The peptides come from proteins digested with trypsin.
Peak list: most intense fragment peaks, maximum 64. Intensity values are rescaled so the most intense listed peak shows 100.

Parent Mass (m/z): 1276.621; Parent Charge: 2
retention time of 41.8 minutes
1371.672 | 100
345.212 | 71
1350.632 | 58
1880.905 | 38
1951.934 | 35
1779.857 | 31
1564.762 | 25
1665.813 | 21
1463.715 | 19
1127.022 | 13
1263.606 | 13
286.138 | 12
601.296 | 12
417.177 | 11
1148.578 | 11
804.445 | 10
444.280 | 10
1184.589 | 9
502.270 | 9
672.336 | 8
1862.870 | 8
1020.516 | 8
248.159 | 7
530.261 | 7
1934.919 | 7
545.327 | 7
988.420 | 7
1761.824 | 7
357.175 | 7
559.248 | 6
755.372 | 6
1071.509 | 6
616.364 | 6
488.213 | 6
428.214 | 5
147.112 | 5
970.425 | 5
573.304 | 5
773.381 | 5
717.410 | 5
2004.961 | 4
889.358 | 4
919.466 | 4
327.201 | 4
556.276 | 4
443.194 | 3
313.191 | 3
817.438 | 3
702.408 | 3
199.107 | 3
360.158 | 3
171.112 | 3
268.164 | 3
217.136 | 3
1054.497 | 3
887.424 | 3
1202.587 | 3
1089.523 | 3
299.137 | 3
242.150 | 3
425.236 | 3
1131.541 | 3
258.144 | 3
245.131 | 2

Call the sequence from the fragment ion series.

Neutral mass 2551.227 Da (precursor m/z 1276.621, 2+).

With water plus a proton (19.018) as the starting point, the y ladder from the C-terminus reads:
y1 147.112: +128.094 = K
y2 248.159: +101.047 = T
y3 345.212: +97.053 = P
y4 444.280: +99.068 = V
y5 545.327: +101.047 = T
y6 616.364: +71.037 = A
y7 717.410: +101.046 = T
y8 804.445: +87.035 = S
y9 919.466: +115.021 = D
y10 1020.516: +101.050 = T
y11 1148.578: +128.062 = Q
y12 1263.606: +115.028 = D
y13 1350.632: +87.026 = S
y14 1463.715: +113.083 = L/I
y15 1564.762: +101.047 = T
y16 1665.813: +101.051 = T
y17 1779.857: +114.044 = N
y18 1880.905: +101.048 = T
y19 1951.934: +71.029 = A
Spacing between the final y ion and MH+: 600.30 = an open gap

With a proton (1.007) as the starting point, the b ladder from the N-terminus reads:
b2 245.131: +244.124 = maybe F + P, or L/I + M; order not shown
b3 360.158: +115.027 = D
b4 417.177: +57.019 = G
b5 530.261: +113.084 = L/I
b6 601.296: +71.035 = A
b7 672.336: +71.040 = A
b8 773.381: +101.045 = T
b9 887.424: +114.043 = N
b11 1089.523: +202.099 = a mass that would fit T + T

That gives [244.124 Da]DGLAATNTTLSDQTDSTATVPTK; these steps do not settle the rest. Leu and Ile weigh the same, so both are written L.

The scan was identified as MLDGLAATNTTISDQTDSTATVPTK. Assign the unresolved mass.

The gap of 244.124 is ML, calculated 244.125.
The whole peptide comes to 2551.232 Da, against 2551.227 measured.

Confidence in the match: high
Annotation: 147.112 is y_1 | 171.112 is int. GL | 199.107 is int. PT | 217.136 is a_2 | 242.150 is int. GLA | 245.131 is b_2 | 248.159 is y_2 | 286.138 is int. LDG | 327.201 is y_3-H2O | 345.212 is y_3 | 357.175 is int. DGLA | 360.158 is b_3 | 417.177 is b_4 | 444.280 is y_4 | 502.270 is a_5 | 530.261 is b_5 | 545.327 is y_5 | 573.304 is a_6 | 601.296 is b_6 | 616.364 is y_6 | 672.336 is b_7 | 717.410 is y_7 | 755.372 is b_8-H2O | 773.381 is b_8 | 804.445 is y_8 | 887.424 is b_9 | 919.466 is y_9 | 1020.516 is y_10 | 1071.509 is b_11-H2O | 1089.523 is b_11 | 1131.541 is y_11-NH3 | 1148.578 is y_11 | 1184.589 is b_12-H2O | 1263.606 is y_12 | 1350.632 is y_13 | 1463.715 is y_14 | 1564.762 is y_15 | 1665.813 is y_16 | 1779.857 is y_17 | 1880.905 is y_18 | 1934.919 is y_19-NH3 | 1951.934 is y_19 | 2004.961 is y_20-H2O